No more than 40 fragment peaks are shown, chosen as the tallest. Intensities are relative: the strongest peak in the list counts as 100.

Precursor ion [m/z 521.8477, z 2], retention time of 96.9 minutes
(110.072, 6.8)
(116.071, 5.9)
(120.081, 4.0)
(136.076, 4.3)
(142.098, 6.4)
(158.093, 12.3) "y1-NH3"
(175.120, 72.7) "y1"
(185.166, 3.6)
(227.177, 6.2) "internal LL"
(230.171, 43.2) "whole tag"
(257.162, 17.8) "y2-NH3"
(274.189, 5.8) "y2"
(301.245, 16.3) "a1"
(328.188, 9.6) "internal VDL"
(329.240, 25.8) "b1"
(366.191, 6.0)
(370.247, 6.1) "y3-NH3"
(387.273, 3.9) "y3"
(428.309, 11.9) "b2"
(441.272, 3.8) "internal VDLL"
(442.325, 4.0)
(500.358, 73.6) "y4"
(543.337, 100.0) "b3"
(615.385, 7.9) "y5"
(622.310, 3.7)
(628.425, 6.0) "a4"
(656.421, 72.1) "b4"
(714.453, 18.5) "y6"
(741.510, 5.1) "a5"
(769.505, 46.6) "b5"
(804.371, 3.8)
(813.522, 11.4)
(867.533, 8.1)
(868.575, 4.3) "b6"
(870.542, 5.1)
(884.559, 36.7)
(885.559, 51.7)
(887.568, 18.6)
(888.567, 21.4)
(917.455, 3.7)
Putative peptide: [TMT6plex]-VVDLLVR (99%)
Mods: a TMT 6/10/11-plex tag on the N-terminus
Monoisotopic mass: 1041.6749 Da
Bonds covered: 6 of 6
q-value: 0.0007
Taxon: Desulfitobacterium hafniense
Precursor neutral mass: 1041.681 Da
Order not fixed by the main ion series: none

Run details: Sample: Desulfitobacterium hafniense DCB-2. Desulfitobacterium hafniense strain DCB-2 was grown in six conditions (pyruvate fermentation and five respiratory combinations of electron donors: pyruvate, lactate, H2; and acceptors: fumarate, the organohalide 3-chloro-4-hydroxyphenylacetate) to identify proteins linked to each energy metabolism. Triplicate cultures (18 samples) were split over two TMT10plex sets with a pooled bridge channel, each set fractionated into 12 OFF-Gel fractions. Digestion was done with trypsin. MS instrument: Orbitrap Fusion Lumos | fragmentation: HCD.